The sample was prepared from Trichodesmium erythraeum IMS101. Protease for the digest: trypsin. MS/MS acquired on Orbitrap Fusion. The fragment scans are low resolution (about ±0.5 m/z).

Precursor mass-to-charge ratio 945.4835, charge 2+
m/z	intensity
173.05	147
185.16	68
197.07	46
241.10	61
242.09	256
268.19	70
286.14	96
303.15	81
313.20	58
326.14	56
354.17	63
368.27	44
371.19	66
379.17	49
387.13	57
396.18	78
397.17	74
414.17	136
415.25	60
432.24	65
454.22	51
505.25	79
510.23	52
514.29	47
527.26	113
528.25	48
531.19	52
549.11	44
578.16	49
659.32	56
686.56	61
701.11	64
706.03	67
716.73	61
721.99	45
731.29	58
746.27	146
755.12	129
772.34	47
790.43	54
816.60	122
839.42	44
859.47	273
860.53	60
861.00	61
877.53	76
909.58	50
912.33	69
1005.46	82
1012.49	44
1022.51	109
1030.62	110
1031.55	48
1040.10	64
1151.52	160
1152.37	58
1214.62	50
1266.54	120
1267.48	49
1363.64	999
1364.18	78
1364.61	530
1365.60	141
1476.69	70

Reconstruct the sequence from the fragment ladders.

Precursor at m/z 945.4835 and 2+, hence neutral mass 1888.952 Da.

y series, C-terminal residue first, counted from water plus a proton (19.018):
y? 432.24: +413.22 = an unresolved gap
y? 531.19: +98.95 = V
y? 659.32: +128.13 = K/Q
y? 746.27: +86.95 = S
y? 859.47: +113.20 = L/I
y? 1022.51: +163.04 = Y
y? 1151.52: +129.01 = E
y? 1266.54: +115.02 = D
y? 1363.64: +97.10 = P
y? 1476.69: +113.05 = L/I
Last y ion to MH+: 413.27 = an unresolved gap

b series, N-terminal end first, starting from the mass of a proton (1.007):
b2 173.05: +172.04 = possibly A + T, or D + G
b3 286.14: +113.09 = L/I
b4 414.17: +128.03 = K/Q
b5 527.26: +113.09 = L/I

Result: (172.04 Da)L(K/Q)LPDEYLS(K/Q)V(413.22 Da), incomplete where a mass is shown. I and L are not distinguished.

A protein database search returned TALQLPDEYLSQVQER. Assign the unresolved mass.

The gap of 172.04 is TA, calculated 172.085.
The gap of 413.22 is QER, calculated 413.202.
Peptide mass: 1888.953 Da (calculated).

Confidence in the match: confident, 99%
Fragment ions: 173.05 [b2] | 268.19 [b3-H2O] | 286.14 [b3] | 396.18 [b4-H2O] | 414.17 [b4] | 432.24 [y3] | 510.23 [b5-NH3] | 514.29 [y4-NH3] | 527.26 [b5] | 528.25 [b5 isotope] | 531.19 [y4] | 659.32 [y5] | 746.27 [y6] | 859.47 [y7] | 860.53 [y7 isotope] | 1005.46 [y8-NH3] | 1022.51 [y8] | 1151.52 [y9] | 1152.37 [y9 isotope] | 1214.62 [b11-NH3] | 1266.54 [y10] | 1267.48 [y10 isotope] | 1363.64 [y11] | 1476.69 [y12]